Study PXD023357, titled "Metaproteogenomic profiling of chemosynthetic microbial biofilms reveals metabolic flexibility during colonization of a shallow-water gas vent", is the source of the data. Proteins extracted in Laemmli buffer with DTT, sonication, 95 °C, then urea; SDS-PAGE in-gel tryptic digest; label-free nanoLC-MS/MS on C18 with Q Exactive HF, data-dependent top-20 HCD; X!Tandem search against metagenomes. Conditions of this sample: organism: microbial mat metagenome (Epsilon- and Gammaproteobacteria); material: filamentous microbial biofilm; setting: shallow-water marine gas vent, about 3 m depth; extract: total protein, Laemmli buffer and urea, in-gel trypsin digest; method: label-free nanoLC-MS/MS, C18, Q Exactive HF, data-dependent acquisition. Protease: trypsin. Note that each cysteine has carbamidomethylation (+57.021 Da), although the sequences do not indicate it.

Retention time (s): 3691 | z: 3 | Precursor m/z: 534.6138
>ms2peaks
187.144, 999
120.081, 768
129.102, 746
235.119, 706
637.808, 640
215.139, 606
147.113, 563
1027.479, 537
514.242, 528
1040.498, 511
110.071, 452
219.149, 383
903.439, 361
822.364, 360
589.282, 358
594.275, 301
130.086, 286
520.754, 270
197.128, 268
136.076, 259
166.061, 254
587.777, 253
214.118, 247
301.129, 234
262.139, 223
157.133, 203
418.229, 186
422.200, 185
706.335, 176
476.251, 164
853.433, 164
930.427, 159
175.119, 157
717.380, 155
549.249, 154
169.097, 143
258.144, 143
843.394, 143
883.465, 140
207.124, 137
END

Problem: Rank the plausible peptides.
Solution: ITIPHHADAVEGVDK
Probability correct: 99%

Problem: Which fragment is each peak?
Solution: 110.071 is imm H; 129.102 is y1-H2O; 130.086 is y1-NH3; 147.113 is y1; 187.144 is a2; 197.128 is b2-H2O; 207.124 is PH-CO internal; 215.139 is b2; 235.119 is PH internal; 262.139 is y2; 418.229 is y4; 520.754 is y10 2+; 589.282 is y11 2+; 637.808 is y12 2+; 717.380 is y7; 903.439 is y9; 1040.498 is y10
Another precursor seems to contribute: VNTLFPSHNDGTATK [z=3] - 214.118 is b2; 706.335 is y7; 843.394 is y8; 930.427 is y9; 1027.479 is y10